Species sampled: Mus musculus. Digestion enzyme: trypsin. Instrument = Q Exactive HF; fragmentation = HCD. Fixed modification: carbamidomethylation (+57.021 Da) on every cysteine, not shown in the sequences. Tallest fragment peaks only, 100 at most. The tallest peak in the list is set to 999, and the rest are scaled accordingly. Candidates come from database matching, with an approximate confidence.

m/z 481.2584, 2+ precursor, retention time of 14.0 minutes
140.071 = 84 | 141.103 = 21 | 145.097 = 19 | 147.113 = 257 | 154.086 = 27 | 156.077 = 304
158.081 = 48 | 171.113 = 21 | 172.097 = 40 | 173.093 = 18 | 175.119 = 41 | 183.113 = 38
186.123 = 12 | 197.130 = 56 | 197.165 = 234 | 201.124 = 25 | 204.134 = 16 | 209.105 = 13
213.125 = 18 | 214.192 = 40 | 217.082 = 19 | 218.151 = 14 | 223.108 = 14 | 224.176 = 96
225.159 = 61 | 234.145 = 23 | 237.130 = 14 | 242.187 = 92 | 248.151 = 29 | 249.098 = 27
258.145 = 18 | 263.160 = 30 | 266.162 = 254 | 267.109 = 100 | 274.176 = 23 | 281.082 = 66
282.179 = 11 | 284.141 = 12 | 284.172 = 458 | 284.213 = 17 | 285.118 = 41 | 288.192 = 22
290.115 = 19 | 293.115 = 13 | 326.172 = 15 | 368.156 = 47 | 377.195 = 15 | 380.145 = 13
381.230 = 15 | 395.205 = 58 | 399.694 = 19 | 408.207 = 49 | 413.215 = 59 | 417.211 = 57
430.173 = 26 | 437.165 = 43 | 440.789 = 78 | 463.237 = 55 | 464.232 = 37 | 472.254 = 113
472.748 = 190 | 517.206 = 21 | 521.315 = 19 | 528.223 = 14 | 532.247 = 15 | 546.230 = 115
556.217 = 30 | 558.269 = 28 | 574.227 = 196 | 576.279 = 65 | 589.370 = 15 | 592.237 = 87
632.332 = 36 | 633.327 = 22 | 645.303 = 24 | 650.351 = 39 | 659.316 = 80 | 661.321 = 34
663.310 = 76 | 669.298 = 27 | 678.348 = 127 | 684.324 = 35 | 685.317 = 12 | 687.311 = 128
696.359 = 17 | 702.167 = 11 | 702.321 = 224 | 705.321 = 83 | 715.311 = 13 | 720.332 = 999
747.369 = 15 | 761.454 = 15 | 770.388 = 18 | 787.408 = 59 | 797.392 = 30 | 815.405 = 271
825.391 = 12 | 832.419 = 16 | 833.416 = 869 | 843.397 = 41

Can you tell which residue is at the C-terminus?
Lysine, i.e. K.

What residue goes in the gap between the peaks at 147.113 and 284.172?
Between the peaks lies a gap of 137.059, matching histidine (H), for which the residue mass is 137.059.

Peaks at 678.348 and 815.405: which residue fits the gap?
The step is 137.057; histidine (H) has residue mass 137.059 and matches it.

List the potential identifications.
KLGSYEHK
ID confidence: confident

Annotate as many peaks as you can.
y6 = 720.332, y7 = 833.416, y2 = 284.172, b7 = 815.405, y1 = 147.113, y2-H2O = 266.162, y6-H2O = 702.321, prec-NH3²⁺ = 472.748, b6 = 678.348, prec-H2O²⁺ = 472.254, int EH = 267.109, b2-H2O = 224.176, b2 = 242.187, y5 = 663.310, y4 = 576.279, b2-NH3 = 225.159, y3 = 413.215, a7 = 787.408, y3-H2O = 395.205, y7²⁺ = 417.211, b7²⁺ = 408.207, int GSYE = 437.165, a2 = 214.192, a6 = 650.351, b6-NH3 = 661.321, b7-H2O = 797.392, y4-H2O = 558.269, int EH-H2O = 249.098, int YEH = 430.173, y5-H2O = 645.303, int LG = 171.113, int SYEH = 517.206, b7-NH3²⁺ = 399.694, int LGS = 258.145, int YE = 293.115, int SYE = 380.145, b3-NH3 = 282.179

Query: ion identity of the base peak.
m/z 720.332 represents y6, namely the last 6 residues (GSYEHK), charge 1+.

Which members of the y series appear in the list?
y1, y2, y3, y4, y5, y6 and y7.